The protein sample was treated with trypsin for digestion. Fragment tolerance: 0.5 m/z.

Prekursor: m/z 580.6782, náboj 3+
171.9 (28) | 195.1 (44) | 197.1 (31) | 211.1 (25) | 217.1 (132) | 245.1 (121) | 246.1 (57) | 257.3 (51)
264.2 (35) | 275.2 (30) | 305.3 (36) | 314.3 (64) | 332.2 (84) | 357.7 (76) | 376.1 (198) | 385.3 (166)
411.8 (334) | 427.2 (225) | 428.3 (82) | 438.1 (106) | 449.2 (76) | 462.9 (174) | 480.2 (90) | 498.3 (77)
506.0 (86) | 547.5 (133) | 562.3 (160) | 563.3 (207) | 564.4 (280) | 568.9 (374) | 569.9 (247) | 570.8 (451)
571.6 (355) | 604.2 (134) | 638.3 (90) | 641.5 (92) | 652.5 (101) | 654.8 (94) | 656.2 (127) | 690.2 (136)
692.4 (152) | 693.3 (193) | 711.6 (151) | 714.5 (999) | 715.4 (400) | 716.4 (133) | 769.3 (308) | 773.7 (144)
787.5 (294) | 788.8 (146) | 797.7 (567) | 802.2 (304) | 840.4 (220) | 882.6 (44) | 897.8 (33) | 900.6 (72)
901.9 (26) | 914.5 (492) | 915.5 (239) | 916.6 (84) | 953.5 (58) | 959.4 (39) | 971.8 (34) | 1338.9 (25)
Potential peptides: {"HGC[+57.0215]TVLTALGTILKKK": "98%"}
Modifications: carbamidomethylation on C3 | Calculated mass: 1739.0128 Da | Mass error: +0.0 ppm | Bonds covered: 9 of 15 | Precursor neutral mass: 1739.013 Da
Labelled peaks: [(195.1, "b2"), (257.3, "y2-H2O"), (275.2, "y2"), (385.3, "b7++ or y3-H2O"), (411.8, "b8-H2O++"), (438.1, "b4-H2O"), (462.9, "y13+++"), (498.3, "y4-H2O"), (506.0, "b10++"), (547.5, "b11-H2O++"), (693.3, "y13++"), (769.3, "b7"), (773.7, "y14++"), (787.5, "y7"), (797.7, "b15++"), (802.2, "y15++"), (840.4, "b8"), (882.6, "y8-H2O"), (900.6, "y8"), (953.5, "b9"), (971.8, "y9")]